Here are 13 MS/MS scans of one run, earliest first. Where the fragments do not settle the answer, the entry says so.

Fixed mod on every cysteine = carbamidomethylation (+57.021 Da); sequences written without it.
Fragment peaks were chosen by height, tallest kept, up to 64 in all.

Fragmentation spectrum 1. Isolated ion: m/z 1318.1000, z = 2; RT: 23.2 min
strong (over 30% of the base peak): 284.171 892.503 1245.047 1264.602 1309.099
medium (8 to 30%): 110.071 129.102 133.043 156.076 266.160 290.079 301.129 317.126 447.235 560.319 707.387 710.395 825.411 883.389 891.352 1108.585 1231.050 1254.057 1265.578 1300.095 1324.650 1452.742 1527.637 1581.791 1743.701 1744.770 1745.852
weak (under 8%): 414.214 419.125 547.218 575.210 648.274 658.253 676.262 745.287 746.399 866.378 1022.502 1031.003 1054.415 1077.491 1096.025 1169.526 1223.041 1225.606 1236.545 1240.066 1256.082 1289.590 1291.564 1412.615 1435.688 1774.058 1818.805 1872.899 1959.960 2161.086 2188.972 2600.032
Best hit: GVCEETSGAYEKTDTDGKFLYHK, 0.99
Identified fragments: y(2)+ = 284.171, y(3)+ = 447.235, y(4)+ = 560.319, y(5)+ = 707.387, y(7)+ = 892.503, y(9)+ = 1108.585, y(11)+ = 1324.650, y(12)+ = 1452.742, y(13)+ = 1581.791, y(16)+ = 1872.899, y(17)+ = 1959.960, y(18)++ = 1031.003, y(21)++ = 1240.066, y(22)++ = 1289.590, b(3)+ = 317.126, b(5)+ = 575.210, b(6)+ = 676.262, b(9)+ = 891.352, b(10)+ = 1054.415, b(13)+ = 1412.615, b(14)+ = 1527.637, b(16)+ = 1743.701, b(20)+ = 2188.972, b(22)++ = 1245.047, y(2)-H2O+ = 266.160, y(21)-H2O++ = 1231.050, b(6)-H2O+ = 658.253, b(7)-H2O+ = 745.287, b(22)-NH3++ = 1236.545, a(2)+ = 129.102, a(5)+ = 547.218, prec-H2O++ = 1309.099, int. CE = 290.079, int. YH = 301.129, int. LYH = 414.214, int. CEE = 419.125, imm H = 110.071, imm C(cam) = 133.043

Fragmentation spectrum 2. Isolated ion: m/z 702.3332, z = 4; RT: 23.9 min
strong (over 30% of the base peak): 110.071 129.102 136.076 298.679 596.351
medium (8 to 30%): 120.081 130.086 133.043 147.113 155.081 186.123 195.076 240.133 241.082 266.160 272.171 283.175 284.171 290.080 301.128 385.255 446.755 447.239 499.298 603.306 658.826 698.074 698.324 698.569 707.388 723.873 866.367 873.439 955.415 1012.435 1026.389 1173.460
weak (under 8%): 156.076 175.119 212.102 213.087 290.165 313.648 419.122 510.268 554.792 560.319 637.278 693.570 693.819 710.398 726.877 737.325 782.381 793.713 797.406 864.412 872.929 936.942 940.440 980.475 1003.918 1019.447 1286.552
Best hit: (carb)-KGVCEETSGAYEKTDTDGKFLYHK, 0.90
Identified fragments: y(1)+ = 147.113, y(2)+ = 284.171, y(3)+ = 447.239, y(4)+ = 560.319, y(5)+ = 707.388, y(7)++ = 446.755, y(9)++ = 554.792, y(12)++ = 726.877, y(14)++ = 872.929, y(17)++ = 980.475, y(1)-H2O+ = 129.102, y(1)-NH3+ = 130.086, y(2)-H2O+ = 266.160, y(10)-H2O++ = 603.306, y(14)-NH3++ = 864.412, b(2)-NH3+ = 212.102, prec-NH3++++ = 698.074, int. CEE = 419.122, imm H = 110.071, imm F = 120.081, imm C(cam) = 133.043, imm Y = 136.076, prec-NH3++++ iso1 = 698.324, prec-NH3++++ iso2 = 698.569, y(14)++ iso1 = 873.439

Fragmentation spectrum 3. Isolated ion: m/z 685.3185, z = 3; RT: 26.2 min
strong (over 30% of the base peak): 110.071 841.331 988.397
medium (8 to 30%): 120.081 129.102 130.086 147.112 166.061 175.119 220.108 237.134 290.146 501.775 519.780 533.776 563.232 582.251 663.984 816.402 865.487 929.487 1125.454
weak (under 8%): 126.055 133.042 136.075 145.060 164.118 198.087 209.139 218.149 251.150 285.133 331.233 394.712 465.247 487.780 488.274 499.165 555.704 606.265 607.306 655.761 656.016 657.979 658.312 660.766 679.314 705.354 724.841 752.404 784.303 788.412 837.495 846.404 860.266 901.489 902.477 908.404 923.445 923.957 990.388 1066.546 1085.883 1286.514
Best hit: GSAM(ox)SRPIIHFGSDYEDR, 0.99
Identified fragments: y(1)+ = 175.119, y(2)+ = 290.146, y(4)+ = 582.251, y(6)+ = 784.303, y(7)+ = 841.331, y(8)+ = 988.397, y(9)+ = 1125.454, y(9)++ = 563.232, y(12)++ = 724.841, y(14)++ = 846.404, b(2)+ = 145.060, b(6)+ = 606.265, b(8)+ = 816.402, b(9)+ = 929.487, b(9)++ = 465.247, b(10)+ = 1066.546, b(10)++ = 533.776, b(11)++ = 607.306, b(3)-H2O+ = 198.087, b(8)-CH4SO+ = 752.404, b(9)-CH4SO+ = 865.487, a(8)+ = 788.412, a(9)+ = 901.489, prec-CH4SO+++ = 663.984, prec-H2O+++ = 679.314, int. IH = 251.150, int. HF = 285.133, imm H = 110.071, imm F = 120.081, imm Y = 136.075

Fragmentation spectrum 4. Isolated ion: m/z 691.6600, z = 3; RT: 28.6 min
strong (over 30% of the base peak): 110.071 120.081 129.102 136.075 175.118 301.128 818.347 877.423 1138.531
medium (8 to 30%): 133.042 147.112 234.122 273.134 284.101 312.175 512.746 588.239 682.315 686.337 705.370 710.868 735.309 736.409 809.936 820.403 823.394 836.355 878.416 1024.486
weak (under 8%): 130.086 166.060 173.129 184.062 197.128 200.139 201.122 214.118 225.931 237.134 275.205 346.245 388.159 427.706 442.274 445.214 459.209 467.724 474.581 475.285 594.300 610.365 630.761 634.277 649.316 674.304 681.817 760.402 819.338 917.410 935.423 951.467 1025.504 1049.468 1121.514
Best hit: YHSEAFTVNFGDTEEAKK, 0.99
Identified fragments: y(1)+ = 147.112, y(2)+ = 275.205, y(3)+ = 346.245, y(4)+ = 475.285, y(6)+ = 705.370, y(7)+ = 820.403, y(8)+ = 877.423, y(9)+ = 1024.486, y(9)++ = 512.746, y(10)+ = 1138.531, b(2)+ = 301.128, b(3)+ = 388.159, b(5)+ = 588.239, b(6)+ = 735.309, b(7)+ = 836.355, b(8)+ = 935.423, b(9)+ = 1049.468, y(1)-H2O+ = 129.102, y(1)-NH3+ = 130.086, y(10)-NH3+ = 1121.514, b(7)-H2O+ = 818.347, b(8)-H2O+ = 917.410, b(8)-H2O++ = 459.209, a(2)+ = 273.134, int. TV-CO = 173.129, int. AK = 200.139, int. TV = 201.122, int. VN = 214.118, imm H = 110.071, imm F = 120.081, imm Y = 136.075

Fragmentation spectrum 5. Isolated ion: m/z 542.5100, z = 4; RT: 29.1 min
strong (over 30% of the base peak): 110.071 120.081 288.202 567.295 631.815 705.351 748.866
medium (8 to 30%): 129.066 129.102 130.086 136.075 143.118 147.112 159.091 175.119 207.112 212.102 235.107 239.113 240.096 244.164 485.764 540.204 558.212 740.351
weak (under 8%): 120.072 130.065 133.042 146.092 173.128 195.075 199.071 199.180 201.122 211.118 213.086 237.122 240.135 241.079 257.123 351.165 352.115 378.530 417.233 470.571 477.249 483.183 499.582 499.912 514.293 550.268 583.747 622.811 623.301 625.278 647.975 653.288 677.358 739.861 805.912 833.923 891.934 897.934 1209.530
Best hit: QQEDGISFEYHRYPELR, 0.99
Identified fragments: y(1)+ = 175.119, y(2)+ = 288.202, y(4)+ = 514.293, y(5)+ = 677.358, y(6)++ = 417.233, y(7)++ = 485.764, y(8)++ = 567.295, y(8)+++ = 378.530, y(9)++ = 631.815, y(10)++ = 705.351, y(10)+++ = 470.571, y(11)++ = 748.866, y(11)+++ = 499.582, y(13)++ = 833.923, b(2)+ = 257.123, b(5)+ = 558.212, y(7)-NH3++ = 477.249, y(9)-H2O++ = 622.811, y(9)-NH3++ = 623.301, y(11)-H2O++ = 739.861, y(11)-NH3++ = 740.351, b(2)-H2O+ = 239.113, b(2)-NH3+ = 240.096, b(4)-H2O+ = 483.183, b(5)-H2O+ = 540.204, b(6)-H2O+ = 653.288, int. IS-CO = 173.128, int. IS = 201.122, int. SF-CO = 207.112, int. SF = 235.107, imm H = 110.071, imm F = 120.081, imm Y = 136.075

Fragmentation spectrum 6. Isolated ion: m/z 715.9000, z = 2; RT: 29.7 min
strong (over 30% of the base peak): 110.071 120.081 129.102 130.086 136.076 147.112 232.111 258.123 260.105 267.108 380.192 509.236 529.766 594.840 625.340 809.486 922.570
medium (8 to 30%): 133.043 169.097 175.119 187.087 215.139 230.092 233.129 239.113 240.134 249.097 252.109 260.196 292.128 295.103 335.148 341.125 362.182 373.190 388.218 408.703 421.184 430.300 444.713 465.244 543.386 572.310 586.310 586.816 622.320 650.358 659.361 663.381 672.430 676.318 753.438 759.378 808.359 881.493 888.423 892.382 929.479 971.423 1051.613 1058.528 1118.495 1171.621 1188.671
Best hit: IEHELHELGLLK, 0.90
Identified fragments: y(1)+ = 147.112, y(2)+ = 260.196, y(4)+ = 430.300, y(5)+ = 543.386, y(6)+ = 672.430, y(7)+ = 809.486, y(8)+ = 922.570, y(9)+ = 1051.613, y(10)+ = 1188.671, y(10)++ = 594.840, y(11)++ = 659.361, b(3)+ = 380.192, b(4)+ = 509.236, b(5)+ = 622.320, b(6)+ = 759.378, b(7)+ = 888.423, b(7)++ = 444.713, b(9)+ = 1058.528, b(9)++ = 529.766, b(10)++ = 586.310, y(1)-H2O+ = 129.102, y(1)-NH3+ = 130.086, y(11)-H2O++ = 650.358, b(3)-H2O+ = 362.182, a(2)+ = 215.139, int. EH-CO = 239.113, int. EH-H2O = 249.097, int. EH = 267.108, imm H = 110.071, b(10)++ iso1 = 586.816

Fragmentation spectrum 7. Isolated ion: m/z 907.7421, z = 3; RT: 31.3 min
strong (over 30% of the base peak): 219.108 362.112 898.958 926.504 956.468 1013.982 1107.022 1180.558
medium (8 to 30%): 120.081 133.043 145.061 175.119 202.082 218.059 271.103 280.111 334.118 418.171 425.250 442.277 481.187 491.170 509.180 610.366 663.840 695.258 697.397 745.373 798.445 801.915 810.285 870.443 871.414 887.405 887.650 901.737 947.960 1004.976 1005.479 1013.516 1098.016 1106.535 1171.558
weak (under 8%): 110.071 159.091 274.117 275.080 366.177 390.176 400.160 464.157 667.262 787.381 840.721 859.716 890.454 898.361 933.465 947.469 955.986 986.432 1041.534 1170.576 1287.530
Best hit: SGGCFWDN(deam)GHLYREDQTSPAPGLR, 0.99
Identified fragments: y(1)+ = 175.119, y(4)+ = 442.277, y(6)+ = 610.366, y(7)+ = 697.397, y(8)+ = 798.445, y(9)+ = 926.504, y(10)+ = 1041.534, y(11)+ = 1170.576, y(12)++ = 663.840, y(13)++ = 745.373, y(14)++ = 801.915, y(15)++ = 870.443, y(16)++ = 898.958, y(17)++ = 956.468, y(18)++ = 1013.982, y(19)++ = 1107.022, y(20)++ = 1180.558, y(21)+++ = 840.721, b(2)+ = 145.061, b(3)+ = 202.082, b(4)+ = 362.112, b(5)+ = 509.180, b(6)+ = 695.258, b(7)+ = 810.285, b(15)++ = 898.361, y(4)-NH3+ = 425.250, y(17)-H2O++ = 947.469, y(17)-NH3++ = 947.960, y(18)-H2O++ = 1004.976, y(19)-H2O++ = 1098.016, y(20)-H2O++ = 1171.558, b(5)-H2O+ = 491.170, a(4)+ = 334.118, a(5)+ = 481.187, a(6)+ = 667.262, prec-H2O+++ = 901.737, int. GC = 218.059, int. GGC = 275.080, imm H = 110.071, imm F = 120.081, imm C(cam) = 133.043, imm W = 159.091, y(18)-H2O++ iso1 = 1005.479

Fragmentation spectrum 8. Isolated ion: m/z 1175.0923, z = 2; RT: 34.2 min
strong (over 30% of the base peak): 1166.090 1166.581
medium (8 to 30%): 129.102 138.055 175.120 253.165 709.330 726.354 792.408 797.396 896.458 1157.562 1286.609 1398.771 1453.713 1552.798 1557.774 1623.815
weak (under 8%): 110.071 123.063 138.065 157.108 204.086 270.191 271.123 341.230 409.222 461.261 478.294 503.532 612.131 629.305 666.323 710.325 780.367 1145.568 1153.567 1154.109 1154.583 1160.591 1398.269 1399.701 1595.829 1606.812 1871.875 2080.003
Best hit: LRAHGQESAIFNEVAPGYFSR, 0.99
Identified fragments: y(1)+ = 175.120, y(3)+ = 409.222, y(5)+ = 629.305, y(6)+ = 726.354, y(7)+ = 797.396, y(8)+ = 896.458, y(11)+ = 1286.609, y(12)+ = 1399.701, y(14)+ = 1557.774, y(17)+ = 1871.875, y(19)+ = 2080.003, b(2)+ = 270.191, b(3)+ = 341.230, b(4)+ = 478.294, b(7)+ = 792.408, b(13)+ = 1453.713, b(14)+ = 1552.798, b(15)+ = 1623.815, y(1)-H2O+ = 157.108, y(6)-NH3+ = 709.330, y(7)-NH3+ = 780.367, b(2)-NH3+ = 253.165, b(4)-NH3+ = 461.261, b(15)-NH3+ = 1606.812, a(15)+ = 1595.829, prec-H2O++ = 1166.090, prec-NH3++ = 1166.581, imm H = 110.071

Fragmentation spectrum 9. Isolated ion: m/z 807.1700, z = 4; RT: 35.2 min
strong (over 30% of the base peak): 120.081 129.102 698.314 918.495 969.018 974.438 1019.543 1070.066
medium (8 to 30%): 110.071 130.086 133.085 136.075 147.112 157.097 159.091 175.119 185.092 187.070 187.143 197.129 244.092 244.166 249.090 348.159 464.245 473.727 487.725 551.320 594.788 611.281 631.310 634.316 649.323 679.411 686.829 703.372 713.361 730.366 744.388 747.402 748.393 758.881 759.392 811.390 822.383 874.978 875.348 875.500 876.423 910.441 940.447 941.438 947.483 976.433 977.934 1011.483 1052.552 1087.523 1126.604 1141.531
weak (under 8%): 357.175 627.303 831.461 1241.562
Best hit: FSM(ox)HPTTGVITTTSSQLDRELIDKYQLK, 0.90
Identified fragments: y(1)+ = 147.112, y(4)+ = 551.320, y(5)+ = 679.411, y(13)++ = 831.461, y(14)++ = 874.978, y(15)++ = 918.495, y(16)++ = 969.018, y(17)++ = 1019.543, y(18)++ = 1070.066, y(19)++ = 1126.604, b(9)+ = 974.438, b(9)++ = 487.725, b(10)+ = 1087.523, b(11)++ = 594.788, y(1)-H2O+ = 129.102, y(1)-NH3+ = 130.086, b(9)-CH4SO+ = 910.441, b(13)-H2O++ = 686.829, int. GV = 157.097, int. QLD = 357.175, imm H = 110.071, imm F = 120.081, imm Y = 136.075

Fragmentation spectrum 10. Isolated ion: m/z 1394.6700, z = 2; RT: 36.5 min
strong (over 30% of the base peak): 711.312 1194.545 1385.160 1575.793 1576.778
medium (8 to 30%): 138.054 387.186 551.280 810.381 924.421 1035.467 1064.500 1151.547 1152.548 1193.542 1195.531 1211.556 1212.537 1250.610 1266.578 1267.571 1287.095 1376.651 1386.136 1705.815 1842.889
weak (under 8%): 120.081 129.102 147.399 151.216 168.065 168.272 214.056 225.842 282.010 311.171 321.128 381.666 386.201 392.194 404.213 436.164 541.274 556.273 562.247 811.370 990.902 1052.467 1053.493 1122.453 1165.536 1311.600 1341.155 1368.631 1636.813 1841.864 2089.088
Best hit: CKPVN(deam)TFVHEPLVDVQNVCFQEK, 0.60; or CKPVNTFVHEPLVDVQ(deam)NVCFQEK, 0.30
Identified fragments (first sequence): y(3)+ = 404.213, y(4)+ = 551.280, y(5)+ = 711.312, y(6)+ = 810.381, y(7)+ = 924.421, y(9)+ = 1151.547, y(10)+ = 1266.578, y(13)+ = 1575.793, y(15)+ = 1841.864, y(19)++ = 1152.548, y(21)++ = 1250.610, y(1)-H2O+ = 129.102, y(3)-H2O+ = 386.201, y(3)-NH3+ = 387.186, int. CFQ = 436.164, imm F = 120.081, y(10)+ iso1 = 1267.571

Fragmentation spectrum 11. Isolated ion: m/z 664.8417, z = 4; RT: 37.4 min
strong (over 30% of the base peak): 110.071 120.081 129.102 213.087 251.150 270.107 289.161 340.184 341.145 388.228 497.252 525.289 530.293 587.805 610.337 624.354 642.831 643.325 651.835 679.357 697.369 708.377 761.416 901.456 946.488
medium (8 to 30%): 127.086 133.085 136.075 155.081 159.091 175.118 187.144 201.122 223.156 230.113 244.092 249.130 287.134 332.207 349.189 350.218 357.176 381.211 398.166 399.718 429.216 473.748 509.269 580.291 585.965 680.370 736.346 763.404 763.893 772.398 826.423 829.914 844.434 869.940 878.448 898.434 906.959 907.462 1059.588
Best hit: HLVM(ox)LSFGPDQLQDLGQHVHVGGR, 0.99
Identified fragments: y(1)+ = 175.118, y(3)+ = 289.161, y(4)+ = 388.228, y(5)+ = 525.289, y(6)+ = 624.354, y(7)+ = 761.416, y(7)++ = 381.211, y(9)+ = 946.488, y(9)++ = 473.748, y(10)+ = 1059.588, y(10)++ = 530.293, y(11)++ = 587.805, y(12)++ = 651.835, y(13)++ = 708.377, y(14)++ = 772.398, y(15)++ = 829.914, y(16)++ = 878.448, y(16)+++ = 585.965, y(17)++ = 906.959, b(2)+ = 251.150, b(3)+ = 350.218, b(4)+ = 497.252, b(4)++ = 249.130, b(5)+ = 610.337, b(6)+ = 697.369, b(6)++ = 349.189, b(7)+ = 844.434, b(8)+ = 901.456, y(12)-H2O++ = 642.831, y(12)-NH3++ = 643.325, y(14)-H2O++ = 763.404, y(14)-NH3++ = 763.893, y(16)-NH3++ = 869.940, y(17)-NH3++ = 898.434, b(3)-H2O+ = 332.207, b(6)-H2O+ = 679.357, b(6)-H2O++ = 340.184, b(7)-H2O+ = 826.423, a(2)+ = 223.156, int. GP-CO = 127.086, int. GP = 155.081, int. LS = 201.122, int. PD = 213.087, int. DQ = 244.092, int. GPD = 270.107, int. PDQ = 341.145, int. DQL = 357.176, int. GPDQ = 398.166, imm H = 110.071, imm F = 120.081, y(17)++ iso1 = 907.462

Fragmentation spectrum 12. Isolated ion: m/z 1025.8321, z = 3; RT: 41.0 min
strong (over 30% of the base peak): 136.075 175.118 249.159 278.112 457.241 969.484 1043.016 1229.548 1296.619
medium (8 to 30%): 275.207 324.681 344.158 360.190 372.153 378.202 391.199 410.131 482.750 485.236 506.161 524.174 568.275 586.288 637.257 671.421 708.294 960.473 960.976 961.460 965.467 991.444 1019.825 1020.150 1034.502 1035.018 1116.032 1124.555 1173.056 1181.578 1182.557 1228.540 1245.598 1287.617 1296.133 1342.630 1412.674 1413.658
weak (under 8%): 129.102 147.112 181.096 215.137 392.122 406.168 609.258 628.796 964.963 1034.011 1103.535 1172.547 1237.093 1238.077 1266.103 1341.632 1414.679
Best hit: (pyro)-QPYITQNYFPVGTVVEYECRPGYRR, 0.90
Identified fragments: y(1)+ = 175.118, y(5)++ = 324.681, y(7)++ = 482.750, y(9)++ = 628.796, y(16)++ = 969.484, y(17)++ = 1043.016, y(18)++ = 1124.555, y(19)++ = 1181.578, y(20)++ = 1245.598, y(21)++ = 1296.133, b(3)+ = 372.153, b(4)+ = 485.236, b(5)+ = 586.288, b(8)+ = 991.444, y(16)-H2O++ = 960.473, y(16)-NH3++ = 960.976, y(17)-H2O++ = 1034.011, y(17)-NH3++ = 1034.502, y(18)-NH3++ = 1116.032, y(19)-H2O++ = 1172.547, y(19)-NH3++ = 1173.056, y(20)-NH3++ = 1237.093, y(21)-NH3++ = 1287.617, b(5)-H2O+ = 568.275, a(2)+ = 181.096, a(3)+ = 344.158, a(4)+ = 457.241, prec-H2O+++ = 1019.825, prec-NH3+++ = 1020.150, int. IT = 215.137, int. NY = 278.112, int. YIT-H2O = 360.190, int. YIT = 378.202, int. QNY = 406.168, imm Y = 136.075

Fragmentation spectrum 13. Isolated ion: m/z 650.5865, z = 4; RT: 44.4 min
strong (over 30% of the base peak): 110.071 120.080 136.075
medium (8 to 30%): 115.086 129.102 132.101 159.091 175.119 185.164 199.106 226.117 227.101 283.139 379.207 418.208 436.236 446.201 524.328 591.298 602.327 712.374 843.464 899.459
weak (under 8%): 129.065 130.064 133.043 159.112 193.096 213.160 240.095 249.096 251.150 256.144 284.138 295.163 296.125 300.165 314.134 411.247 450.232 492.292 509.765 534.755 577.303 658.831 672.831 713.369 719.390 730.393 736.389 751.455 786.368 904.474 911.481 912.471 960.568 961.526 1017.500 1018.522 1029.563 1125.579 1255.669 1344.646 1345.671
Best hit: HKLDELYPQGYPESVIQHLGYL, 0.90
Identified fragments: y(1)+ = 132.101, y(2)+ = 295.163, y(5)+ = 602.327, y(6)+ = 730.393, y(7)+ = 843.464, y(9)+ = 1029.563, y(11)+ = 1255.669, b(6)+ = 736.389, b(7)+ = 899.459, b(7)++ = 450.232, b(10)++ = 591.298, b(11)+ = 1344.646, b(11)++ = 672.831, y(6)-NH3+ = 713.369, int. PQG = 283.139, int. PES-H2O = 296.125, int. PES = 314.134, int. IQH = 379.207, int. YPQG = 446.201, int. IQHL = 492.292, imm H = 110.071, imm Y = 136.075

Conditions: The sample was sourced from Homo sapiens. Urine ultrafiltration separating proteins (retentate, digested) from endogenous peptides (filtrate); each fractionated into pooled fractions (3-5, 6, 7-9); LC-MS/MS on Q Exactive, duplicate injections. The sample: material: urine; clinical group: healthy; extract: protein fraction (ultrafiltration retentate, digested); fraction: fraction 7-9; method: LC-MS/MS, Q Exactive. The technique used to fragment the peptides was HCD.